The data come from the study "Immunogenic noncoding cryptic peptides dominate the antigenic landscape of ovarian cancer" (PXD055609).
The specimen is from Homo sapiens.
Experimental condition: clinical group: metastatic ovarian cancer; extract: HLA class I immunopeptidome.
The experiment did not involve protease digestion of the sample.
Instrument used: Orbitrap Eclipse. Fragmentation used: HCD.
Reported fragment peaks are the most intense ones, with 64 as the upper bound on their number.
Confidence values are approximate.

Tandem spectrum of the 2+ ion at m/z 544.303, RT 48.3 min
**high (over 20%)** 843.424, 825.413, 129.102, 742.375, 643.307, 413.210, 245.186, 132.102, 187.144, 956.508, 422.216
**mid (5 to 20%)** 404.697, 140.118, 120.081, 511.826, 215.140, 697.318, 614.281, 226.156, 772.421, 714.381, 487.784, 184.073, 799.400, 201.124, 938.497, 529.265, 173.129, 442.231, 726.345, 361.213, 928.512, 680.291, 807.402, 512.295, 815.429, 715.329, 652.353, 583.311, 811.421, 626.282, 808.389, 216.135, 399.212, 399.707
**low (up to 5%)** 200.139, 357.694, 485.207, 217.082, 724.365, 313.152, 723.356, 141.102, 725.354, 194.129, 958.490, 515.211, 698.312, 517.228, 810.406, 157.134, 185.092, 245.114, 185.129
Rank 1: KPSESNVTIL [99%]
Calculated monoisotopic mass: 1086.5921 Da
Intensity explained: 65%
Cleavages seen: 7 of 9
Order not fixed by the main ion series: K1-P2, S3-E4
Fragment annotation:
132.102 → y1
173.129 → int VT-CO
185.092 → int PS
187.144 → int TI-CO
201.124 → int VT
215.140 → int TI
217.082 → int SE
226.156 → b2
245.186 → y2
313.152 → b6-H2O++
413.210 → b8-H2O++
422.216 → b8++
442.231 → b4
515.211 → int PSESN
529.265 → b5
614.281 → int PSESNV
626.282 → b6-NH3
643.307 → b6
714.381 → a7
724.365 → b7-H2O
725.354 → b7-NH3
742.375 → b7
815.429 → a8
825.413 → b8-H2O
843.424 → b8
928.512 → a9
938.497 → b9-H2O
956.508 → b9